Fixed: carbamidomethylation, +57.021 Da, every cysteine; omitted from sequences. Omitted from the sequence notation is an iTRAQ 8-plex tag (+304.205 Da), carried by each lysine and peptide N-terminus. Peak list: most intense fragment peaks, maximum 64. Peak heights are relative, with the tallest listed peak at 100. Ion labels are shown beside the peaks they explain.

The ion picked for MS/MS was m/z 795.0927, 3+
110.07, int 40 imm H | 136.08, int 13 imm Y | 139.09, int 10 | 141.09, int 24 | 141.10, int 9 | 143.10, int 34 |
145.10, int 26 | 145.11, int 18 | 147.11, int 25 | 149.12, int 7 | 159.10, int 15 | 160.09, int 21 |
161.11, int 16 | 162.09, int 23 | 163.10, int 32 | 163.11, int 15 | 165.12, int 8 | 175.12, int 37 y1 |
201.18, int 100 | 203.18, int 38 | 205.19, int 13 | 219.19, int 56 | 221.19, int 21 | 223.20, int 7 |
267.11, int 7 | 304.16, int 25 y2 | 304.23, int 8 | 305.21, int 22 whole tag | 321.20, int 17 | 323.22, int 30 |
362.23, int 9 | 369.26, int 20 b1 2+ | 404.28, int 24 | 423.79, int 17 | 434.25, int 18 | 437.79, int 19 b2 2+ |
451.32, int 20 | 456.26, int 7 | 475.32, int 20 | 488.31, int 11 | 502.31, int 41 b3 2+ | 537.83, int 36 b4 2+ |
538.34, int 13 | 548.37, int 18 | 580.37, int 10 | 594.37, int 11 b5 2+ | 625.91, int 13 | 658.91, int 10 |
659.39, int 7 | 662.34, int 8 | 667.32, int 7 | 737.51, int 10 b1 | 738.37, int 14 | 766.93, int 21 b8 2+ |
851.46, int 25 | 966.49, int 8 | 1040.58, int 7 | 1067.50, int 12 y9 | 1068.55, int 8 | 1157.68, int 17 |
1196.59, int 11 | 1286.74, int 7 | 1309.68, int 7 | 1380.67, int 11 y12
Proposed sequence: KHEAIETDIAAYEER
Estimated probability: 99%
Mods: only the fixed ones
Formula: C90[13C]14H167N27[15N]2O34
Calculated mass: 2382.2641 Da
Explained intensity: 26%
Bond coverage: 9 of 14
Observed mass: 2382.256 Da

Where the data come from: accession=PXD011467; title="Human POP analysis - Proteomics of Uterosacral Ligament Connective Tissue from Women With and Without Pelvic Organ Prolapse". The sample under study is from Homo sapiens. enzyme=trypsin. MS/MS acquired on Q Exactive.